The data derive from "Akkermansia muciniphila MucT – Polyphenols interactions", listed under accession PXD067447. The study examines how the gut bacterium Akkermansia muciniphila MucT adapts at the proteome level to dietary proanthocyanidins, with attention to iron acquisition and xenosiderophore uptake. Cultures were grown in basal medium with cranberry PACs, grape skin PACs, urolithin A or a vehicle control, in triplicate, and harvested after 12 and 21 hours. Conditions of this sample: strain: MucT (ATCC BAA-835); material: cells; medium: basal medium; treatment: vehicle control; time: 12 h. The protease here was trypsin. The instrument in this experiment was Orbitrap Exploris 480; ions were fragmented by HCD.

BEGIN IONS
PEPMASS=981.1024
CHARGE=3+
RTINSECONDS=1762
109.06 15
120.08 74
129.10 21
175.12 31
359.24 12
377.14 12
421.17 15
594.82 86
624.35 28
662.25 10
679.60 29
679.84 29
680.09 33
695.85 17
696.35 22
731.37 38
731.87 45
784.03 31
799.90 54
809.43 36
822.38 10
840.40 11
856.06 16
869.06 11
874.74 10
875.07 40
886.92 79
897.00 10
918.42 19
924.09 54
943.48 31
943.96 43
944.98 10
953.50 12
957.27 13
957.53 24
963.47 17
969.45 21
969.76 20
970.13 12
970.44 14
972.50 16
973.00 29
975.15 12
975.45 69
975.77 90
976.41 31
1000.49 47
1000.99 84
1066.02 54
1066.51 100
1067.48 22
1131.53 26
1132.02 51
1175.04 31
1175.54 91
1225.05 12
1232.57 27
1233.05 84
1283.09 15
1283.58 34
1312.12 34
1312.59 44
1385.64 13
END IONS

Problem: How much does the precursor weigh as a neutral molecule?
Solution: The calculation (m/z − 1.00728) × 3 returns 2940.285 Da.

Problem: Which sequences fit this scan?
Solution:
#1 GDFGTDSMMNIC(pam)HASDSRESAAVELAR: highly likely

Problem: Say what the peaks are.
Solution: 120.08 [immonium F] | 175.12 [y1] | 359.24 [y3] | 377.14 [b4] | 421.17 [int. DFGT] | 594.82 [y11^2] | 662.25 [b7-H2O] | 695.85 [y13^2] | 696.35 [y13^2 13C] | 731.37 [y14^2] | 731.87 [y14^2 13C] | 799.90 [y15^2] | 886.92 [y16^2] | 943.48 [y17^2] | 1000.49 [y18^2] | 1000.99 [y18^2 13C] | 1066.02 [y19^2] | 1131.53 [y20^2] | 1132.02 [y20^2 13C] | 1175.04 [y21^2] | 1232.57 [y22^2] | 1283.09 [y23^2] | 1283.58 [y23^2 13C]

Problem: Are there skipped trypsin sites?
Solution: The count is 1, after R18.